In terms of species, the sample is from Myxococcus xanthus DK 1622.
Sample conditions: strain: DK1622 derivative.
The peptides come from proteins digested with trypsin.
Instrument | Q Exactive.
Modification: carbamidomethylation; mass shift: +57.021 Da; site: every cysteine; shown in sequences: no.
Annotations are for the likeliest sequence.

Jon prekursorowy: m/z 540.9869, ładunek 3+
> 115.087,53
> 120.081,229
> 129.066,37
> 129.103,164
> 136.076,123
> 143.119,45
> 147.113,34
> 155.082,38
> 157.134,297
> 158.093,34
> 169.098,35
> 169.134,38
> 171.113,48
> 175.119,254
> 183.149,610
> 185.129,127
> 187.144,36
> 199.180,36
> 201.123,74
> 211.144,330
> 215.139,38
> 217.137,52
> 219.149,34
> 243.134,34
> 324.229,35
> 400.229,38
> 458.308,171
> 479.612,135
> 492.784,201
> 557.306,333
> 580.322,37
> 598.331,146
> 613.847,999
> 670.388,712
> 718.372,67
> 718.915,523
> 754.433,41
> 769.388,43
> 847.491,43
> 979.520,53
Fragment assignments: 613.847 -> y11++, 670.388 -> y6, 183.149 -> int. PL-CO, 718.915 -> y13++, 557.306 -> y10++, 211.144 -> int. PL, 157.134 -> a2, 175.119 -> y1, 492.784 -> y9++, 458.308 -> y4, 479.612 -> y13+++, 185.129 -> b2, 754.433 -> y14++, 215.139 -> int. LE-CO, 324.229 -> int. PLL, 169.098 -> int. AP, 158.093 -> y1-NH3, 243.134 -> int. LE
Ranked matches:
#1 LAPLLESARPDVLAR	99%
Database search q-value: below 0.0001 | Taxon: Myxococcus xanthus | Measured neutral mass: 1619.939 Da